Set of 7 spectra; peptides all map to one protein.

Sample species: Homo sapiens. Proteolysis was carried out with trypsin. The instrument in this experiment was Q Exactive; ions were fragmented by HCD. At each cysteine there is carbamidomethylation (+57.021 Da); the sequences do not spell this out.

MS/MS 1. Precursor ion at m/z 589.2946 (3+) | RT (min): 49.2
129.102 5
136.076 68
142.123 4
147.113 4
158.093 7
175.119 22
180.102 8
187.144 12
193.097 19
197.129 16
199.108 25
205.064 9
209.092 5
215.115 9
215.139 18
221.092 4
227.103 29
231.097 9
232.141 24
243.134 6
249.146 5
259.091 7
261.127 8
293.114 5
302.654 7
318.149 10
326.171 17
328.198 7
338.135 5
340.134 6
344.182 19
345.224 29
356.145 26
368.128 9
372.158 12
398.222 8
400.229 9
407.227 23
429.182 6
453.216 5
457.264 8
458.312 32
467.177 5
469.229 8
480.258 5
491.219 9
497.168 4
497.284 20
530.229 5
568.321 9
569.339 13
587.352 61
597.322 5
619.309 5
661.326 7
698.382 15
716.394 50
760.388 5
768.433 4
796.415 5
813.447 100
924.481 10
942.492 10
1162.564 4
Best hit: ITELM[Oxidation]GYEPEELLGR (prob. 99%)
Fragment matches:
Imm-Y 136.076
y1-NH3 158.093
y1 175.119
a2 187.144
internal GY-CO 193.097
b2-H2O 197.129
internal EP-CO 199.108
internal M[Oxidation]G 205.064
internal EP-H2O 209.092
y2-NH3 215.115
b2 215.139
internal GY 221.092
internal EP 227.103
internal TE 231.097
y2 232.141
internal EL 243.134
internal EE 259.091
internal LM[Oxidation] 261.127
internal YE 293.114
internal LM[Oxidation]G 318.149
b3-H2O 326.171
y3-NH3 328.198
internal EPE-H2O 338.135
b3 344.182
y3 345.224
internal EPE 356.145
internal M[Oxidation]GY 368.128
y7-H2O 2+ 398.222
y7 2+ 407.227
b4 457.264
y4 458.312
internal PEEL 469.229
internal TELM[Oxidation] 491.219
internal M[Oxidation]GYE 497.168
y5-H2O 569.339
y5 587.352
b6-CH4SO 597.322
b6 661.326
y6-H2O 698.382
y6 716.394
b7-CH4SO 760.388
y7-NH3 796.415
y7 813.447
y8-H2O 924.481
y8 942.492
y10 1162.564

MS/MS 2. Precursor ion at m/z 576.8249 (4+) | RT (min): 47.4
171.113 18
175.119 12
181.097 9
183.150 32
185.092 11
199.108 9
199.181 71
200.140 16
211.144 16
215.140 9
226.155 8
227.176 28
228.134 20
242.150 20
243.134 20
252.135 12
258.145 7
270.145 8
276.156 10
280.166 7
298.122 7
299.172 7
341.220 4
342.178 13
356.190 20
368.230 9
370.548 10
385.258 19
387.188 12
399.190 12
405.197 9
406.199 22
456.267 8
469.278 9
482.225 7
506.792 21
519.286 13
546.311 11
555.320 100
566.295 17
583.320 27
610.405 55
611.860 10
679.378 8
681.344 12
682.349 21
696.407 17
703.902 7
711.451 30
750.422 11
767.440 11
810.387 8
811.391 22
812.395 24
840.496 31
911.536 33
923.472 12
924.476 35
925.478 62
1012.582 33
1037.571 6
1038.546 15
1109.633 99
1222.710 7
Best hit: LQNINLAMSPLPTAETPKPLR (prob. 99%)
Fragment matches:
internal PT-CO 171.113
y1 175.119
internal PT-H2O 181.097
internal PL-CO 183.150
internal SP 185.092
internal PT 199.108
internal NI-CO 200.140
internal PL 211.144
internal PK 226.155
internal NI 228.134
b2 242.150
internal PTA-H2O 252.135
internal PTA 270.145
internal NLA 299.172
internal INL 341.220
internal NIN 342.178
b3 356.190
y3-NH3 368.230
y10 3+ 370.548
y3 385.258
internal PTAE 399.190
y8 2+ 456.267
b4 469.278
y9 2+ 506.792
y10-H2O 2+ 546.311
y10 2+ 555.320
b5-NH3 566.295
b5 583.320
y5 610.405
y11 2+ 611.860
b6-NH3 679.378
b6 696.407
y13 2+ 703.902
y6 711.451
b7-NH3 750.422
b7 767.440
y7 840.496
y8 911.536
y9 1012.582
y10 1109.633
y11 1222.710
Probably mixed in: LLLEYLEEK, 2+, precursor 575.32. Ions: b2 227.176, y2 276.156, y3 405.197, y5 681.344, y6 810.387, y7 923.472

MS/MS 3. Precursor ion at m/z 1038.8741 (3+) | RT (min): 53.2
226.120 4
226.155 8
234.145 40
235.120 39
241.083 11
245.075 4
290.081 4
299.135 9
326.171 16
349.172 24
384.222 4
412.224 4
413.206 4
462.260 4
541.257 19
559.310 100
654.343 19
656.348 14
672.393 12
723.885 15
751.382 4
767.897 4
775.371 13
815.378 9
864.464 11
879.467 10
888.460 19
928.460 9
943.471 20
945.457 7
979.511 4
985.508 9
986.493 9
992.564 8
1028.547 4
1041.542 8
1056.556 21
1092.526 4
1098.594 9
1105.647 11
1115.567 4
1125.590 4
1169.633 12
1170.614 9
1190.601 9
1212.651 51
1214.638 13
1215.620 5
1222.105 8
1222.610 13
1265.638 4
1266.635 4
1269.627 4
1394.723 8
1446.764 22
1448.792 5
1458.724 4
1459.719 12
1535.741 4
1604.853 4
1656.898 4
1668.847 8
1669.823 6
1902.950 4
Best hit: KPPM[Oxidation]TCLVLICEPIPHPSNIEIPLDSK (prob. 99%)
Fragment matches:
b2 226.155
y2 234.145
internal PH 235.120
internal CE 290.081
internal PSN 299.135
internal PLD 326.171
y3 349.172
internal PLDS 413.206
y4 462.260
y5 559.310
internal PSNIEI 654.343
y6 672.393
y13 2+ 723.885
b8 943.471
b9-CH4SO 992.564
y9 1028.547
b9 1056.556
b19-NH3 2+ 1092.526
b10-CH4SO 1105.647
b10 1169.633
y11 1212.651
b21 2+ 1222.105
b21 2+ 13C 1222.610
b12-CH4SO 1394.723
y13 1446.764
b12 1458.724
b14-CH4SO 1604.853
y15 1656.898
b14 1668.847
b16 1902.950

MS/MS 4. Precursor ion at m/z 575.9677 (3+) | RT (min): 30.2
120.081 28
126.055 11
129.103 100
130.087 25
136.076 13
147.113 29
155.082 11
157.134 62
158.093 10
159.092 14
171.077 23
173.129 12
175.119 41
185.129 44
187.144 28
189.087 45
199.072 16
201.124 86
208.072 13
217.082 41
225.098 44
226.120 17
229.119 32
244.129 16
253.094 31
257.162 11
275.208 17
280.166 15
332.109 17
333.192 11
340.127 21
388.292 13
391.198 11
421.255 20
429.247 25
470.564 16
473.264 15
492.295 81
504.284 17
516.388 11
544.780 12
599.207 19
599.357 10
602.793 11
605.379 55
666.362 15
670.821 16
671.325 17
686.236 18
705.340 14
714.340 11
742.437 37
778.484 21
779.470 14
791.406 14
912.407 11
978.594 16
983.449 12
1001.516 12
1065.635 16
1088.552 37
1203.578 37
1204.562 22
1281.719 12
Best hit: VESEDTSSLFDKLKK (prob. 99%)
Fragment matches:
Imm-F 120.081
y1-H2O 129.103
y1-NH3 130.087
y1 147.113
a2 201.124
b2 229.119
y2 275.208
y3 388.292
y4 516.388
y6 778.484
y8 978.594
y9 1065.635
y11 1281.719
Probably mixed in: ALLSHDSGSDHLAFVR, 3+, precursor 575.63. Ions: y1 175.119, b2 185.129, y3 421.255, y4 492.295, y5 605.379, y6 742.437, b10 983.449, y9 1001.516, y10 1088.552, y11 1203.578

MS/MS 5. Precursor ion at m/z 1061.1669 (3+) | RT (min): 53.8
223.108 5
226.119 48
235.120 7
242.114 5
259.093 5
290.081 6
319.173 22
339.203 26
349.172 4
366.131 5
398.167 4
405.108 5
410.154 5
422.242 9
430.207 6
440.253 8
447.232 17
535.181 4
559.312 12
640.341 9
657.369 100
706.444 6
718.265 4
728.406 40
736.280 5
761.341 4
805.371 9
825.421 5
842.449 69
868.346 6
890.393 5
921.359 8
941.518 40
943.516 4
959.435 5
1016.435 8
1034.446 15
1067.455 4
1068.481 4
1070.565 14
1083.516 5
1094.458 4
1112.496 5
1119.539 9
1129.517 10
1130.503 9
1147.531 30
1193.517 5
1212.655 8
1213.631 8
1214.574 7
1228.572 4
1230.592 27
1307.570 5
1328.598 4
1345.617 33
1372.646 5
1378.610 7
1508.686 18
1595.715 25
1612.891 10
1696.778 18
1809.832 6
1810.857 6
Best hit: LLGQSM[Oxidation]DESGLPQLTSYDCEVNAPIQGSR (prob. 99%)
Fragment matches:
internal PQ 226.119
internal CE 290.081
y3 319.173
internal LPQ 339.203
internal SYD 366.131
internal DCE 405.108
y4-NH3 430.207
internal PQLT 440.253
y4 447.232
y6-NH3 640.341
y6 657.369
y7 728.406
y8-NH3 825.421
y8 842.449
b8 890.393
y9 941.518
b10-H2O 1016.435
b10 1034.446
y10 1070.565
a11 1119.539
b11-H2O 1129.517
b11-NH3 1130.503
b11 1147.531
y11 1230.592
y12-NH3 1328.598
y12 1345.617
b13 1372.646
y13 1508.686
y14 1595.715
y16 1809.832

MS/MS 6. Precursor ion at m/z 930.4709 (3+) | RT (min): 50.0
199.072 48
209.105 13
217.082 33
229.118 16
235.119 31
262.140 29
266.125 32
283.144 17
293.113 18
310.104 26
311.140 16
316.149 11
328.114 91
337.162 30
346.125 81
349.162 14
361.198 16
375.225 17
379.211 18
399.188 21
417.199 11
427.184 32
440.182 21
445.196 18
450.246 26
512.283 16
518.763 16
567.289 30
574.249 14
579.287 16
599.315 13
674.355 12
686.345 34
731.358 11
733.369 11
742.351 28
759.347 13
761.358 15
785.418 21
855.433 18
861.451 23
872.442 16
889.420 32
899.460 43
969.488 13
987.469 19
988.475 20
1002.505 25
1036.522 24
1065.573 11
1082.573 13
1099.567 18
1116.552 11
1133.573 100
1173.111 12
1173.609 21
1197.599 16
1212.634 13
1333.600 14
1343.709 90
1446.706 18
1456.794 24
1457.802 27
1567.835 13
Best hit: ESEVFYELAHQLPLPHNVSSHLDK (prob. 99%)
Fragment matches:
b2-H2O 199.072
internal AH 209.105
b2 217.082
internal EV 229.118
internal PH 235.119
y2 262.140
internal HQ 266.125
internal FY-CO 283.144
internal YE 293.113
internal FY 311.140
internal SEV 316.149
b3-H2O 328.114
internal AHQ 337.162
b3 346.125
internal PHN 349.162
y3 375.225
internal HQL 379.211
a4 417.199
b4-H2O 427.184
internal FYE 440.182
b4 445.196
internal LAHQ 450.246
y4 512.283
y9 2+ 518.763
y10 2+ 567.289
b5-H2O 574.249
y5 599.315
y6 686.345
y7 785.418
y15 2+ 861.451
y8 899.460
y9 1036.522
y19 2+ 1099.567
y10-NH3 1116.552
y10 1133.573
y20 2+ 1173.111
y20 2+ 13C 1173.609
b11 1333.600
y12 1343.709
b12 1446.706
y13 1456.794
y13 13C 1457.802
y14-NH3 1567.835

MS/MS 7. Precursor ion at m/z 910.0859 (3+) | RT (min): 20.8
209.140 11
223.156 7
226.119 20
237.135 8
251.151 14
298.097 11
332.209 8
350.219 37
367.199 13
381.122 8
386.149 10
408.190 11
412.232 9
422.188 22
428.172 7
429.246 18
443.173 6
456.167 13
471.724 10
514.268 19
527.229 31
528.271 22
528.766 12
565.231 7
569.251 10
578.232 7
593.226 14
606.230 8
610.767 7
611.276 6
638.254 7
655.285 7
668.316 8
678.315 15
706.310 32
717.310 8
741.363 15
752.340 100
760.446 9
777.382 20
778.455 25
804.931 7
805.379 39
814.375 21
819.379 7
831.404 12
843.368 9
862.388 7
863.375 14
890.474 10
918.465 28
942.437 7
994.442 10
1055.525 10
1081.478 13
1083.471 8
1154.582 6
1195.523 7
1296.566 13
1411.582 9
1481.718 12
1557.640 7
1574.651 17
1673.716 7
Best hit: VLHCTGHIHVYDTNSNQPQCGYK (prob. 99%)
Fragment matches:
internal HV-CO 209.140
internal LH-CO 223.156
internal QP 226.119
internal HV 237.135
internal LH 251.151
internal HC 298.097
b3-H2O 332.209
b3 350.219
y3 367.199
internal CGY 381.122
internal PQC 386.149
internal PQCG 443.173
internal HCTG 456.167
y4 527.229
b9 2+ 528.271
y5-NH3 638.254
y5 655.285
b6 668.316
y12 2+ 706.310
y6 752.340
a7 777.382
b7 805.379
y7-NH3 863.375
a8 890.474
b8 918.465
y8 994.442
b9 1055.525
y9 1081.478
b10 1154.582
y10 1195.523
y11 1296.566
y12 1411.582
y13-NH3 1557.640
y13 1574.651
y14 1673.716

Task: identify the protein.
Hypoxia-inducible factor 1-alpha (HIF1A, Q16665).

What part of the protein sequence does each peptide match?
ESEVFYELAHQLPLPHNVSSHLDK (33-56), VLHCTGHIHVYDTNSNQPQCGYK (191-213), KPPMTCLVLICEPIPHPSNIEIPLDSK (214-240), ITELMGYEPEELLGR (259-273), VESEDTSSLFDKLKK (378-392), LQNINLAMSPLPTAETPKPLR (443-463), LLGQSMDESGLPQLTSYDCEVNAPIQGSR (782-810).

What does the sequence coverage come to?
154/826 residues (19%).